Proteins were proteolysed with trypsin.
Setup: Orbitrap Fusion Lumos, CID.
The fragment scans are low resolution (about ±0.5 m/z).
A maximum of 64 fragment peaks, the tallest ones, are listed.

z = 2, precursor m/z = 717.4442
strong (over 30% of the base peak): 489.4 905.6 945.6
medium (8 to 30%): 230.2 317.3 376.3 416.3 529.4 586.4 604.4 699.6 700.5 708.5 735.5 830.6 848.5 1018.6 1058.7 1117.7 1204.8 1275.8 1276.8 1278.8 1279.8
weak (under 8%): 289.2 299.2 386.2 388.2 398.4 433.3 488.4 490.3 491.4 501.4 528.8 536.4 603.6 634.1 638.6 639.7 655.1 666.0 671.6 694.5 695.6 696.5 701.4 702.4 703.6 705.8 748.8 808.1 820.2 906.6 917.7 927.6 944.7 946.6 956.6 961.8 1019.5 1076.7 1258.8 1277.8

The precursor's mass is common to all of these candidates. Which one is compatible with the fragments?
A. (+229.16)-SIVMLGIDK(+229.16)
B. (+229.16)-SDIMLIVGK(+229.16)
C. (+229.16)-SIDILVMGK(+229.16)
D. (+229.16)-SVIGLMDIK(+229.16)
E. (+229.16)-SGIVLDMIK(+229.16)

D fits best. Matched fragment ions of the b and y series: 10 for A, 6 for B, 5 for C, 16 for D and 10 for E.

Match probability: 99%
Interpreted peaks: a1 = 289.2, b1 = 317.3, y1 = 376.3, a2 = 388.2, b2-H2O = 398.4, b2 = 416.3, y2 = 489.4, y2 M+1 = 490.3, a3 = 501.4, b3 = 529.4, b4 = 586.4, y3 = 604.4, a5 = 671.6, b5 = 699.6, b5 M+1 = 700.5, precursor-H2O²⁺ = 708.5, y4 = 735.5, b6 = 830.6, y5 = 848.5, y6 = 905.6, y6 M+1 = 906.6, a7 = 917.7, b7-H2O = 927.6, b7 = 945.6, b7 M+1 = 946.6, y7 = 1018.6, y7 M+1 = 1019.5, b8 = 1058.7, y8 = 1117.7